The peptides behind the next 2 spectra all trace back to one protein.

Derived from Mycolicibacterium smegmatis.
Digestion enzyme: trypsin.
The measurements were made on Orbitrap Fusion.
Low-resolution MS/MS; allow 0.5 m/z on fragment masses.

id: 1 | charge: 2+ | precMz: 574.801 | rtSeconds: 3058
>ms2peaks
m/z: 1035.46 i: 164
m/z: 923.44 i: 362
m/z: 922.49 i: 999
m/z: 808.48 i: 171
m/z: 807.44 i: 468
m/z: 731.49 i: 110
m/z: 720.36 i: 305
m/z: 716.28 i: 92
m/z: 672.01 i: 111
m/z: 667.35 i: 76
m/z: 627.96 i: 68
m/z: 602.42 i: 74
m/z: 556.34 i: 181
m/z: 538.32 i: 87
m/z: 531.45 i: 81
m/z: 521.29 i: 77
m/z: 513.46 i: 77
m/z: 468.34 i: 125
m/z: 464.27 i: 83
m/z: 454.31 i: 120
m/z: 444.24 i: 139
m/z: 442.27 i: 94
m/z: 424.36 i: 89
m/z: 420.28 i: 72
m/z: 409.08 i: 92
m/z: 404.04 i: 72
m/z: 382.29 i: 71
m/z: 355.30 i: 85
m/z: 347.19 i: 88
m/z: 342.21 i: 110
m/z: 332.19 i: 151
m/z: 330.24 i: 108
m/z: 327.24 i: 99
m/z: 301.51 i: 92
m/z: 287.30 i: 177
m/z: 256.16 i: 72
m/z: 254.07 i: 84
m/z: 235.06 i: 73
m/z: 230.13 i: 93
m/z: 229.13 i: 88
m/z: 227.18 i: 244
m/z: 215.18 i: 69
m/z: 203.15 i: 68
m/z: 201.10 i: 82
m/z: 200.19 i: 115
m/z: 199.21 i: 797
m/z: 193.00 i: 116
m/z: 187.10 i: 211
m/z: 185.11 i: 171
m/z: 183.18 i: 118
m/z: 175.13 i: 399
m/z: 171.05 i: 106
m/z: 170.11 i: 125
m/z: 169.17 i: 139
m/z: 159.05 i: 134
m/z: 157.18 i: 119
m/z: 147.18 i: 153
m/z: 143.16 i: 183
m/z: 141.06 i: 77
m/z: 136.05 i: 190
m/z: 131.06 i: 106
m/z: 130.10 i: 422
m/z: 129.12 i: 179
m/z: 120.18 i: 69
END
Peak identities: y8 at 922.49; a2 at 199.21; y7 at 807.44; y1 at 175.13; y8+i at 923.44; y6 at 720.36; b2 at 227.18; y5^2 at 287.30; y7+i at 808.48; y9 at 1035.46; y1-H2O at 157.18; b3 at 342.21; imm(F) at 120.18
Best candidate: LLDSFPATER - 0.99

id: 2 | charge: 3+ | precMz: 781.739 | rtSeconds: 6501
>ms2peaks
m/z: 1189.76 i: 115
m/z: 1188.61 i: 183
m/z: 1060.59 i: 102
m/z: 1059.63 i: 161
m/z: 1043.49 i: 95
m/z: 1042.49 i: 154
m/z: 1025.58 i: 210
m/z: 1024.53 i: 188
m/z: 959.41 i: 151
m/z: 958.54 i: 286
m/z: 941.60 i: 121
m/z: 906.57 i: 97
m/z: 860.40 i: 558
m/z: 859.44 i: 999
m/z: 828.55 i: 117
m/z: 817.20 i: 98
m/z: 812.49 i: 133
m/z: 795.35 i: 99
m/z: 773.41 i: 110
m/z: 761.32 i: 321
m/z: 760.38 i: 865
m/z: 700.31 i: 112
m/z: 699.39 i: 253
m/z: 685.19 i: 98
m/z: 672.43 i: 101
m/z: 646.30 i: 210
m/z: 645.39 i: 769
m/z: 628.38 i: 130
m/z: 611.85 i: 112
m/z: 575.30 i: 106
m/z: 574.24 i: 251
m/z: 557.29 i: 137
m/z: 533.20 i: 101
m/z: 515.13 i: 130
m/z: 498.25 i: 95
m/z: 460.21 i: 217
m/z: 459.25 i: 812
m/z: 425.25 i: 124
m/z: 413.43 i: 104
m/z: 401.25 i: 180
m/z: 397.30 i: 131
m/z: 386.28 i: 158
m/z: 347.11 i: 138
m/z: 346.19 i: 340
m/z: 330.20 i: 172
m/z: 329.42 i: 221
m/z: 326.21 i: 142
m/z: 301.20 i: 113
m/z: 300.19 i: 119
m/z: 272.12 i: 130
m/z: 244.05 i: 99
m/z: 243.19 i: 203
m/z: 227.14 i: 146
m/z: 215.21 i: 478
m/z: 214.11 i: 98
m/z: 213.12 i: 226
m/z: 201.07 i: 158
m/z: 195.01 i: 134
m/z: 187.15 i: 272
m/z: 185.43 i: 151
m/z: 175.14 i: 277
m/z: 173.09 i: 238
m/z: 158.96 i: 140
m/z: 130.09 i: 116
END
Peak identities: y8 at 859.44; y7 at 760.38; y4 at 459.25; y6 at 645.39; y8+i at 860.40; b2 at 215.21; y3 at 346.19; y7+i at 761.32; y9 at 958.54; y1 at 175.14; a2 at 187.15; b7 at 699.39; y5 at 574.24; y4+i at 460.21; b10-NH3 at 1025.58; y6+i at 646.30; b10-H2O at 1024.53; y11 at 1188.61; y10 at 1059.63; b10 or y10-NH3 at 1042.49; y9+i at 959.41; y5-NH3 at 557.29; b8 at 812.49; y2-NH3 at 272.12; b6 at 628.38; b9 at 941.60; y11+i at 1189.76; b7+i at 700.31; y5+i at 575.30; y10+i at 1060.59; b5-NH3 at 498.25
Best candidate: LTDQGLALETIETVVDADIGNR - 0.99

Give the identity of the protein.
SEC-C motif domain protein (MSMEI_1247, I7FFT2).

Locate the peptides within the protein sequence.
LTDQGLALETIETVVDADIGNR (157-178), LLDSFPATER (778-787).

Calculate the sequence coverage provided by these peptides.
The coverage comes to 32 of 801 residues, or 4%.